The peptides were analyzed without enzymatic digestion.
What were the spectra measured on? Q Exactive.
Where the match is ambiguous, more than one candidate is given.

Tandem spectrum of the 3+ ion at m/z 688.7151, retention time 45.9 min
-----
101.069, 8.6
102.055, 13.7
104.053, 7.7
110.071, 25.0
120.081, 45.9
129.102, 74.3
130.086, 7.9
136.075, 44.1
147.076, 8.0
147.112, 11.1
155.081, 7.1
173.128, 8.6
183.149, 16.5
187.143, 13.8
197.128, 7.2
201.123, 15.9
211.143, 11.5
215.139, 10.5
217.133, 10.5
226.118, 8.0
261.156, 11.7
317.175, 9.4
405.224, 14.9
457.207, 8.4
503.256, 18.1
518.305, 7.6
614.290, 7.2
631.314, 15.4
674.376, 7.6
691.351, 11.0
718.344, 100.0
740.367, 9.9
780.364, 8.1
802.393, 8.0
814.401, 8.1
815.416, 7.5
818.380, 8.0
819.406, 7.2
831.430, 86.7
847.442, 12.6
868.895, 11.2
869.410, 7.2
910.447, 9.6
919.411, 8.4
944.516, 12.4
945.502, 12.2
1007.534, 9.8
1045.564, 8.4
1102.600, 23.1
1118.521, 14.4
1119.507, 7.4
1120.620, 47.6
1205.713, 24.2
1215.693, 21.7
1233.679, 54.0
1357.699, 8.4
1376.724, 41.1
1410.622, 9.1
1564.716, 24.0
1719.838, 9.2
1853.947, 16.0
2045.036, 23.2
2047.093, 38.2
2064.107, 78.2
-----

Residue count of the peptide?
19 residues long.

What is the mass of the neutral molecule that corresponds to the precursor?
2063.123 Da, found by subtracting 1.00728 from the m/z and multiplying the difference by 3.

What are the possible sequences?
* LPGHLKPFETLLSQNQGGK	99%

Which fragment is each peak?
mz,ion
147.11,y1
261.16,y3
503.26,y5
631.31,y6
718.34,y7
831.43,y8
944.52,y9
1045.56,y10
211.14,b2
405.22,b4
518.31,b5
1120.62,b10
1233.68,b11
129.10,y1-H2O
130.09,y1-NH3
614.29,y6-NH3
814.40,y8-NH3
1102.60,b10-H2O
1215.69,b11-H2O
183.15,a2
2064.11,p
155.08,int PG
173.13,int LS-CO
187.14,int TL-CO
197.13,int TL-H2O
201.12,int LS
215.14,int TL
102.06,imm. E
110.07,imm. H
120.08,imm. F

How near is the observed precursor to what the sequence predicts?
Referenced to the computed m/z of 688.7127, the error is +3.4 ppm.